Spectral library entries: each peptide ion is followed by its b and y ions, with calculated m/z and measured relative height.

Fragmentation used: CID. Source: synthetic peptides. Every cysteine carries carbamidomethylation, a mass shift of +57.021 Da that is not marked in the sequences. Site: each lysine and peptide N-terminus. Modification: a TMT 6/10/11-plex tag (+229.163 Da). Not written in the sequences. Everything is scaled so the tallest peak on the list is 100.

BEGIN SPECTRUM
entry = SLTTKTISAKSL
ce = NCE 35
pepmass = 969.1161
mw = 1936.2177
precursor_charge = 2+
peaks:
860.053 [100] [b10^2]
903.569 [91] [b11^2]
734.461 [57] [y5]
948.593 [43] [y7]
1203.771 [35] [b7]
811.019 [33] [y11^2]
847.545 [24] [y6]
989.640 [24] [b5]
1090.687 [23] [b6]
576.392 [22] [y3]
754.477 [22] [y10^2]
647.429 [21] [y4]
1290.803 [20] [b8]
1507.946 [20] [y10]
1305.851 [18] [y8]
1406.898 [17] [y9]
1361.840 [16] [b9]
703.953 [13] [y9^2]
531.334 [12] [b3]
430.286 [11] [b2]
317.202 [8] [b1]
1621.030 [8] [y11]
602.389 [7] [b7^2]
632.382 [6] [b4]
645.905 [5] [b8^2]
653.429 [5] [y8^2]
681.424 [4] [b9^2]
1719.098 [1] [b10]
END SPECTRUM

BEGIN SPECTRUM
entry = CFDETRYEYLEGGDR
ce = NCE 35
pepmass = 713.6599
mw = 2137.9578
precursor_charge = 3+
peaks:
679.820 [100] [y11^2]
982.930 [56] [b14^2]
744.342 [50] [y12^2]
652.296 [48] [b3]
781.339 [42] [b4]
868.395 [39] [b11^2]
404.189 [16] [y4]
665.800 [15] [b8^2]
809.379 [15] [y7]
646.315 [10] [y6]
803.874 [10] [b10^2]
519.747 [8] [b6^2]
1101.485 [8] [y9]
533.231 [6] [y5]
601.279 [6] [b7^2]
882.386 [6] [b5]
747.332 [5] [b9^2]
896.906 [5] [b12^2]
925.417 [5] [b13^2]
938.421 [5] [y8]
875.389 [4] [y14^2]
537.269 [3] [b2]
390.201 [2] [b1]
405.193 [2] [y7^2]
629.297 [2] [y10^2]
END SPECTRUM

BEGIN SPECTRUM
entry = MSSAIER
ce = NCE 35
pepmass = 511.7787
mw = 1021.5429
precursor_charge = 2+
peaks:
848.439 [100] [b6]
719.396 [74] [b5]
606.312 [64] [b4]
175.119 [43] [y1]
662.347 [35] [y6]
361.211 [17] [b1]
488.283 [8] [y4]
535.275 [8] [b3]
448.243 [7] [b2]
575.315 [7] [y5]
304.162 [3] [y2]
417.246 [3] [y3]
288.161 [1] [y5^2]
END SPECTRUM

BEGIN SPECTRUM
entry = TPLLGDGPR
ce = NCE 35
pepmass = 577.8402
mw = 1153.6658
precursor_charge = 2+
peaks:
826.487 [100] [b6]
329.193 [94] [y3]
824.462 [25] [y8]
331.218 [17] [b1]
654.439 [5] [b4]
175.119 [4] [y1]
883.509 [4] [b7]
541.355 [3] [b3]
711.460 [2] [b5]
501.242 [1] [y5]
614.326 [1] [y6]
980.561 [1] [b8]
END SPECTRUM

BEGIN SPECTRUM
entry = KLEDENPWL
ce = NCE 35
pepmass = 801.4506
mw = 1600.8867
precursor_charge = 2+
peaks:
735.903 [100] [b8^2]
472.794 [80] [b4^2]
594.337 [71] [b6^2]
642.864 [71] [b7^2]
1187.667 [69] [b6]
415.234 [30] [y3]
944.582 [27] [b4]
537.316 [15] [b5^2]
1073.624 [14] [b5]
587.428 [10] [b1]
829.555 [9] [b3]
773.346 [5] [y6]
318.181 [4] [y2]
529.277 [4] [y4]
700.512 [4] [b2]
658.320 [2] [y5]
1015.473 [2] [y8]
END SPECTRUM

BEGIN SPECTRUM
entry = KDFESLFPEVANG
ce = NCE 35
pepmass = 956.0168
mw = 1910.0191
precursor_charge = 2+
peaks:
1325.751 [100] [b7]
825.961 [88] [b10^2]
861.479 [78] [b11^2]
663.379 [70] [b7^2]
776.427 [52] [b9^2]
918.501 [44] [b12^2]
586.283 [29] [y6]
1178.682 [27] [b6]
589.845 [24] [b6^2]
702.455 [19] [b2]
733.352 [11] [y7]
978.566 [11] [b4]
587.428 [9] [b1]
1324.606 [8] [y12]
711.905 [7] [b8^2]
1065.598 [6] [b5]
1551.846 [4] [b9]
849.523 [2] [b3]
933.468 [2] [y9]
1209.579 [2] [y11]
360.188 [1] [y4]
1650.914 [1] [b10]
END SPECTRUM

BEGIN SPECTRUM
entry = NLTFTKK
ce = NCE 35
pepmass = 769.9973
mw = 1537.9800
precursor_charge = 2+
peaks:
1082.697 [100] [y5]
981.650 [81] [y4]
344.213 [70] [b1]
733.534 [67] [y2]
705.413 [64] [b4]
834.581 [57] [y3]
376.276 [51] [y1]
1195.781 [48] [y6]
457.297 [47] [b2]
558.345 [42] [b3]
582.363 [38] [b6^2]
598.394 [31] [y6^2]
1163.719 [30] [b6]
541.852 [23] [y5^2]
491.328 [18] [y4^2]
806.461 [17] [b5]
END SPECTRUM

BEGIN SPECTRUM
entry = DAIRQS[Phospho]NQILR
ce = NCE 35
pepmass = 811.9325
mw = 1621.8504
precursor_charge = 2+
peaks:
643.389 [100] [y5]
685.419 [96] [b4]
639.838 [90] [y10^2]
345.197 [77] [b1]
1278.668 [75] [y10]
529.346 [46] [y4]
1448.746 [32] [b10]
1094.547 [23] [y8]
724.877 [21] [b10^2]
416.234 [17] [b2]
401.287 [15] [y3]
1222.578 [15] [b8]
1335.662 [15] [b9]
668.335 [11] [b9^2]
288.203 [10] [y2]
611.793 [7] [b8^2]
1207.631 [7] [y9]
813.478 [6] [b5]
938.445 [6] [y7]
980.476 [5] [b6]
469.726 [4] [y7^2]
490.742 [2] [b6^2]
547.763 [1] [b7^2]
604.319 [1] [y9^2]
END SPECTRUM

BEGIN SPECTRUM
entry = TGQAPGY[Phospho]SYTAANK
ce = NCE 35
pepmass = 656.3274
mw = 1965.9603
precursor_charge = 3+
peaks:
561.356 [100] [y3]
490.319 [93] [y2]
376.276 [71] [y1]
587.335 [71] [b4]
632.393 [67] [y4]
613.786 [64] [y8^2]
642.297 [39] [y9^2]
492.272 [25] [y7^2]
984.439 [23] [b7]
690.824 [22] [y10^2]
733.441 [19] [y5]
367.224 [17] [y5^2]
516.298 [15] [b3]
1234.534 [12] [b9]
1071.471 [10] [b8]
896.504 [9] [y6]
316.700 [8] [y4^2]
684.388 [8] [b5]
331.218 [7] [b1]
448.756 [7] [y6^2]
741.409 [7] [b6]
818.882 [7] [y13^2]
790.371 [6] [y12^2]
388.239 [5] [b2]
983.536 [5] [y7]
726.342 [3] [y11^2]
245.663 [2] [y2^2]
281.182 [2] [y3^2]
1335.582 [1] [b10]
END SPECTRUM

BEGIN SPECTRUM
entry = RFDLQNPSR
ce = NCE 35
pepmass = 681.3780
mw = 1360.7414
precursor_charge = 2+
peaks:
714.389 [100] [y6]
648.367 [95] [b3]
976.485 [18] [y8]
1003.552 [17] [b6]
594.322 [15] [b8^2]
1187.637 [14] [b8]
386.271 [10] [b1]
829.416 [9] [y7]
359.204 [7] [y3]
550.806 [7] [b7^2]
502.280 [6] [b6^2]
601.305 [6] [y5]
889.509 [5] [b5]
761.451 [4] [b4]
473.247 [3] [y4]
533.340 [3] [b2]
488.746 [2] [y8^2]
END SPECTRUM

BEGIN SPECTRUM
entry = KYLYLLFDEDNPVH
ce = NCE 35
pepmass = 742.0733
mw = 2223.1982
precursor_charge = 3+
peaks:
1035.072 [100] [b13^2]
937.011 [95] [b11^2]
879.990 [68] [b10^2]
757.955 [44] [b8^2]
626.907 [42] [b6^2]
985.537 [38] [b12^2]
570.365 [34] [b5^2]
513.823 [18] [b4^2]
1026.639 [17] [b4]
700.441 [16] [b7^2]
432.291 [14] [b3^2]
822.476 [14] [b9^2]
972.406 [14] [y8]
710.310 [9] [y6]
352.198 [8] [y3]
466.241 [8] [y4]
825.337 [6] [y7]
1085.490 [6] [y9]
375.749 [5] [b2^2]
1139.723 [5] [b5]
1252.807 [5] [b6]
581.268 [4] [y5]
750.491 [4] [b2]
863.576 [4] [b3]
1198.574 [4] [y10]
294.218 [3] [b1^2]
587.428 [3] [b1]
599.791 [3] [y10^2]
1361.637 [3] [y11]
543.249 [1] [y9^2]
1399.875 [1] [b7]
END SPECTRUM

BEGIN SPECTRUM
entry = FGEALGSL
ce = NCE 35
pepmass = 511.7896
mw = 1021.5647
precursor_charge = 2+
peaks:
747.424 [100] [b5]
804.445 [57] [b6]
891.477 [50] [b7]
634.340 [43] [b4]
434.260 [39] [b2]
276.155 [36] [y3]
389.239 [32] [y4]
219.134 [18] [y2]
563.303 [11] [b3]
460.277 [7] [y5]
END SPECTRUM